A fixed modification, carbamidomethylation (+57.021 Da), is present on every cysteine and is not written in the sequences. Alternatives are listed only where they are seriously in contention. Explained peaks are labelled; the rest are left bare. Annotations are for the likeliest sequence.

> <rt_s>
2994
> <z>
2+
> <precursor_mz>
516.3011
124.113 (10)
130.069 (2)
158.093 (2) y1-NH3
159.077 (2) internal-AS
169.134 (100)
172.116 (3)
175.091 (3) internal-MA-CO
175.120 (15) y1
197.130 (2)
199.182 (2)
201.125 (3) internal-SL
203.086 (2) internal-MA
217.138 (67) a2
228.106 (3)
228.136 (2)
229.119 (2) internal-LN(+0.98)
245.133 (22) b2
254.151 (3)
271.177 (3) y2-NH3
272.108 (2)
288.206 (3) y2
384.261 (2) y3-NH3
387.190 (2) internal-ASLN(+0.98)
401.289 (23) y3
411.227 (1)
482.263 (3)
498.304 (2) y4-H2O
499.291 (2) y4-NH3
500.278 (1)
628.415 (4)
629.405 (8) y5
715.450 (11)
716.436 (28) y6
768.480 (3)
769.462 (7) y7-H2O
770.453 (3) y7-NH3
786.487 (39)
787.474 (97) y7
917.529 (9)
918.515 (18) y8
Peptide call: IMASLN(+0.98)LLR
Confidence: secure, 99%
Modified residues: deamidation on N6; Theoretical neutral mass: 1030.5845 Da; Precursor error: +3.0 ppm; Species: Homo sapiens; Measured neutral mass: 1030.588 Da; Residues whose order the peaks leave open: L5-N6

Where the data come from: Organism of origin: Homo sapiens. The digesting enzyme was trypsin. MS2 fragmentation method: HCD.